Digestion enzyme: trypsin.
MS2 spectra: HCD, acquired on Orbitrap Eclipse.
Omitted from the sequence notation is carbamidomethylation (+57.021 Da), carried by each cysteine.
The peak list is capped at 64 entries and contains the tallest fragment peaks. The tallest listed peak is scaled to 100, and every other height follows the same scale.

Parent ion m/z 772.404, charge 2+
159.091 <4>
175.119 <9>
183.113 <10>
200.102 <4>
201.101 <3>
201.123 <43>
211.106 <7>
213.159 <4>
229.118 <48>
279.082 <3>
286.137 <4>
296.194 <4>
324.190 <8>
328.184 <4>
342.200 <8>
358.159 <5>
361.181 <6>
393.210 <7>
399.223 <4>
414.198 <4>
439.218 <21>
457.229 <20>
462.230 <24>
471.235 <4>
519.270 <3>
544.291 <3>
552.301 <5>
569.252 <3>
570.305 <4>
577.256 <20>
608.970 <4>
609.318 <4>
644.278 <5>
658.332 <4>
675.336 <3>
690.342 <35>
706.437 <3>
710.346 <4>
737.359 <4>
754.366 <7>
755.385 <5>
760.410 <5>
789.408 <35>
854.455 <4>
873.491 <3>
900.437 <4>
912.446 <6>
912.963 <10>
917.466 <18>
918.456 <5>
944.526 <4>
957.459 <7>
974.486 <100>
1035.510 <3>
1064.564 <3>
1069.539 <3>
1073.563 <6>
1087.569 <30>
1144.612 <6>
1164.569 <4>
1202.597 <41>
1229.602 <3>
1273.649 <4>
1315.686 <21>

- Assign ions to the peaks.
  175.119,y(1)
201.123,a(2)
211.106,b(2)-H2O
213.159,internal VL
229.118,b(2)
286.137,internal DLG
324.190,b(3)-H2O
328.184,internal VLD
342.200,b(3)
361.181,y(3)
399.223,internal LDLG
414.198,internal DLGQ
439.218,b(4)-H2O
457.229,b(4)
462.230,y(4)
544.291,y(10)^2+
552.301,b(5)-H2O
570.305,b(5)
577.256,y(5)
609.318,b(6)-H2O
690.342,y(6)
755.385,b(7)
789.408,y(7)
854.455,b(8)
900.437,y(8)-NH3
917.466,y(8)
957.459,y(9)-NH3
974.486,y(9)
1064.564,b(10)-H2O
1087.569,y(10)
1202.597,y(11)
1315.686,y(12)

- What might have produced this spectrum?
  EVLDLGQVLDTGER (90%)

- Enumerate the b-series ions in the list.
  b2, b3, b4, b5, b7 and b8.

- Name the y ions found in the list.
  y1, y3, y4, y5, y6, y7, y8, y9, y10, y11 and y12.

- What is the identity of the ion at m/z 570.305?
  m/z 570.305 is due to b(5), that is, the first 5 residues (EVLDL), charge 1+.